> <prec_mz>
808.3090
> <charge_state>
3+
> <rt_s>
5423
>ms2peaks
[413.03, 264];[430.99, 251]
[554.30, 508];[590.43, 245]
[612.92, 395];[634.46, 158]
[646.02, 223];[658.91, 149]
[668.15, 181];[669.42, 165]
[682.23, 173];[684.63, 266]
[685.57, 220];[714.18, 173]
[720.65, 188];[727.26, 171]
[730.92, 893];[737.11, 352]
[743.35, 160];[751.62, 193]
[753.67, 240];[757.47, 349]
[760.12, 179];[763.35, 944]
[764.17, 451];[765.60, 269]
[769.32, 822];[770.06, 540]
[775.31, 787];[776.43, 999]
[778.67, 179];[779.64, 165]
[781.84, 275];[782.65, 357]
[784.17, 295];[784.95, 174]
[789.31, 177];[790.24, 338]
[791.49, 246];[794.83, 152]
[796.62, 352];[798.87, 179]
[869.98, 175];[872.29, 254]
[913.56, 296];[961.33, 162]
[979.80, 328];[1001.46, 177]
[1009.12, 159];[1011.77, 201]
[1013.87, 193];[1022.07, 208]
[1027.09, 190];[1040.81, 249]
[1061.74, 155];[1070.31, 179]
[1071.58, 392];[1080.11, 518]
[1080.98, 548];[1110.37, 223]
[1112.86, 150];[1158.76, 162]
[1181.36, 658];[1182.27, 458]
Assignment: EPAEGNESS[+79.9663]EAPS[+79.9663]PVNAMNSFV
Match confidence: 0.25
Other candidates: EPAEGNES[+79.9663]SEAPS[+79.9663]PVNAMNSFV (confidence 0.25); EPAEGNES[+79.9663]SEAPSPVNAMNS[+79.9663]FV (confidence 0.05)
Same sequence; the site is what is uncertain.
What each peak is (first sequence): 668.15: y6 | 782.65: y7 +N | 727.26: b7 | 1110.37: b10 +SS[+79.9663]E | 1181.36: b11 +A | 979.80: b18(2+) | 1080.11: b20(2+) +NS | 775.31: parent-H3PO4(3+) | 1182.27: b11 M+1

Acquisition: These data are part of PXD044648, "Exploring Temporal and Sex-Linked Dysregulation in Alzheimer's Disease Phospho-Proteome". Species: Mus musculus. Experimental condition: material: hippocampus; time: 9 months of age; extract: TiO2-enriched phosphopeptides. Enzyme: trypsin. Mass spectrometer: LTQ Orbitrap Elite. Fragmentation method: CID. Fragment tolerance: 0.5 m/z.